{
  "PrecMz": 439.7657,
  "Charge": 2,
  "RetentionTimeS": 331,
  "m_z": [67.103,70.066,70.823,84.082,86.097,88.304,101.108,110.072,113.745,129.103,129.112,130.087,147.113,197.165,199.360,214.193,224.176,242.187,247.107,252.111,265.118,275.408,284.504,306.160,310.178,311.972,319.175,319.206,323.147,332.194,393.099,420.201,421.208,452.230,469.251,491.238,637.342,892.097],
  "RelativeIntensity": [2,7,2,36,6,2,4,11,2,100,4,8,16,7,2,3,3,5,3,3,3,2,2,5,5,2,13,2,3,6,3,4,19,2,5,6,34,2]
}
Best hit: KIPAHNAK
Probability correct: 98%
PTMs: none | Elemental formula: C39H67N13O10 | Mass error: +3.9 ppm | Intensity explained: 79% | Cleavages seen: 4 of 7 | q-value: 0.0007 | Observed mass: 877.517 Da
Annotated peaks: 129.10 is y1-H2O; 84.08 is immonium K-NH3; 637.34 is y6; 147.11 is y1; 319.18 is y6^2; 110.07 is immonium H; 130.09 is y1-NH3; 70.07 is immonium P; 491.24 is int PAHNA; 332.19 is y3; 86.10 is immonium L/I; 469.25 is y4; 242.19 is b2; 420.20 is int PAHN; 101.11 is a1; 323.15 is int AHN; 224.18 is b2-H2O; 214.19 is a2; 452.23 is y4-NH3

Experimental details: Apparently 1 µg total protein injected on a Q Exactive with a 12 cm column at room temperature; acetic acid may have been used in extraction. Protein digestion was performed with trypsin. Fragmentation method: HCD.